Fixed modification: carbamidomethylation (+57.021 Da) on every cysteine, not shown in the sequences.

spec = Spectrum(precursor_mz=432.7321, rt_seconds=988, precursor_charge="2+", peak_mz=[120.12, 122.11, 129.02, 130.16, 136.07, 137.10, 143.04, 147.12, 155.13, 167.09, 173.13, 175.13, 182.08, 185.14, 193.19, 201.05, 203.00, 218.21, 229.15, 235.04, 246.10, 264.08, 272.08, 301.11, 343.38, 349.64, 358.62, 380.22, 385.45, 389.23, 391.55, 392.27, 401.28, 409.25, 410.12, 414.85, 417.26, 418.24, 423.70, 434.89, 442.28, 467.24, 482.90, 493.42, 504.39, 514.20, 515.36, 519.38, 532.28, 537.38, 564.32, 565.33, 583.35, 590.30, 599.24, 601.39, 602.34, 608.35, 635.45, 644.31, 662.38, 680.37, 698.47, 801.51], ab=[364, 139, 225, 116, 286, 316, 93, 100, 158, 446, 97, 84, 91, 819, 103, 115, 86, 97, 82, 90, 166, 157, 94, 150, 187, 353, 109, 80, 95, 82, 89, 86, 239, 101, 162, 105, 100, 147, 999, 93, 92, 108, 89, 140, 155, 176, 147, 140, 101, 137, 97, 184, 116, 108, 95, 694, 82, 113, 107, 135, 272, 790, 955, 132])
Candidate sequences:
1) R(+10)PPGFDR(+10), very high
Elemental formula: C25[13C]12H57N5[15N]8O10; Error: -2.3 ppm; Intensity explained: 55%; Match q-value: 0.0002; Protein's organism: Homo sapiens; Neutral mass: 863.450 Da
Peaks accounted for: {"120.12": "Imm-F", "167.09": "y1-H2O", "185.14": "y1", "246.10": "b2-H2O", "264.08": "b2", "349.64": "y6 2+", "401.28": "b4-NH3", "418.24": "b4", "423.70": "parent-H2O 2+", "504.39": "y4", "565.33": "b5", "583.35": "y5-H2O", "601.39": "y5", "602.34": "y5 M+1", "662.38": "b6-H2O", "680.37": "b6", "698.47": "y6"}

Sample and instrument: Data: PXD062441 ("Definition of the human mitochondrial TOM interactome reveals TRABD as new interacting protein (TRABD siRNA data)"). Species of origin: Homo sapiens. Experimental condition: strain: HEK293 Flp-In T-REx; material: whole cell lysate; medium: SILAC DMEM high glucose with 10% dialyzed FBS; time: 72 h after siRNA transfection; silac mix: TRABD siRNA versus non-targeting siRNA. Cleaved with trypsin. Precursors were fragmented using HCD; instrument: Orbitrap Ascend. Fragments were measured at unit resolution, so match them within 0.5 m/z.